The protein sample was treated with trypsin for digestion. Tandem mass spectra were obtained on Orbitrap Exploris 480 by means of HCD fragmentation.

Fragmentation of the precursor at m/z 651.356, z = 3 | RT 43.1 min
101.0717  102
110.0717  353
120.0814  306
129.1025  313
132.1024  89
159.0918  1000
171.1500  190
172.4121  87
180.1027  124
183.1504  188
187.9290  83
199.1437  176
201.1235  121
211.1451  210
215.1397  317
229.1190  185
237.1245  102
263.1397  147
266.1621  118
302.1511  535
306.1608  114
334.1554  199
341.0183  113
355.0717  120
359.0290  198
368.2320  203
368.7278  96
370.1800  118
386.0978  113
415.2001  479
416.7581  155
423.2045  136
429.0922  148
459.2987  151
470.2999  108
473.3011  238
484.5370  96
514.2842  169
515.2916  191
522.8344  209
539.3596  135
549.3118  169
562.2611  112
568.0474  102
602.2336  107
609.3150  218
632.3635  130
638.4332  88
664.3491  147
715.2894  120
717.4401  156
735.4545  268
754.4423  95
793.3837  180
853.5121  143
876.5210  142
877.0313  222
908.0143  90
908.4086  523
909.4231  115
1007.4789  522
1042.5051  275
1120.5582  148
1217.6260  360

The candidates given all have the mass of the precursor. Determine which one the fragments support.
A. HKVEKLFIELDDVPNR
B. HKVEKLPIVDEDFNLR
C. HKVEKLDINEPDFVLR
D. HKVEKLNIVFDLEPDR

HKVEKLPIVDEDFNLR, listed as B. Matches among the b and y ions: 6 for A, 15 for B, 6 for C and 6 for D.

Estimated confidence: 0.99
Fragment matches:
- 110.0717: H immonium
- 120.0814: F immonium
- 266.1621: b2
- 368.2320: b6++
- 416.7581: b7++
- 470.2999: internal VEKL
- 473.3011: b8++
- 522.8344: b9++
- 549.3118: y4
- 609.3150: y10++
- 664.3491: y5
- 717.4401: b6-H2O
- 735.4545: b6
- 793.3837: y6
- 908.0143: y15++
- 908.4086: y7
- 1007.4789: y8
- 1120.5582: y9
- 1217.6260: y10